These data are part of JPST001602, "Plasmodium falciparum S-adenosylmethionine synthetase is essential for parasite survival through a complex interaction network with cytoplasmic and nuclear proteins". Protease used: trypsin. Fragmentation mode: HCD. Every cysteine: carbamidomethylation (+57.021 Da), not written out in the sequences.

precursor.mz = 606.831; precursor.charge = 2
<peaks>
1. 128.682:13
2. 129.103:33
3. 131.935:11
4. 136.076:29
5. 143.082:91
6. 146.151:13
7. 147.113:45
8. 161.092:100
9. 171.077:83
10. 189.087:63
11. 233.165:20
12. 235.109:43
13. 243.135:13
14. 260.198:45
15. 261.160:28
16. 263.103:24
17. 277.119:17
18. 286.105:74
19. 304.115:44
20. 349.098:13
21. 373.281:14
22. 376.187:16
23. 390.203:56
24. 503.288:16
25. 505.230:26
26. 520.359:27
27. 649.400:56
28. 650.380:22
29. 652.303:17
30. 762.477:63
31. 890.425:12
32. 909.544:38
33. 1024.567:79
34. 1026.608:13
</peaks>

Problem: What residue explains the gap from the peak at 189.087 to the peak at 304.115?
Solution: A residue mass of 115.027, that of aspartate (D), matches the observed gap of 115.028.

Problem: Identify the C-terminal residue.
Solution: That is lysine (K).

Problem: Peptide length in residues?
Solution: Number of residues: 10.

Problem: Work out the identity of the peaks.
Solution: {"129.103": "y1-H2O", "147.113": "y1", "161.092": "a2", "171.077": "b2-H2O", "189.087": "b2", "233.165": "internal FL-CO", "235.109": "internal DF-CO", "243.135": "internal LE", "260.198": "y2", "261.160": "internal FL", "263.103": "internal DF", "277.119": "internal EF", "286.105": "b3-H2O", "304.115": "b3", "373.281": "y3", "376.187": "internal DFL", "390.203": "internal FLE", "503.288": "internal LEFL", "505.230": "internal DFLE", "520.359": "y4", "649.400": "y5", "762.477": "y6", "909.544": "y7", "1024.567": "y8"}

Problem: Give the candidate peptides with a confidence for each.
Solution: STDFLEFLLK
Reliability: 0.99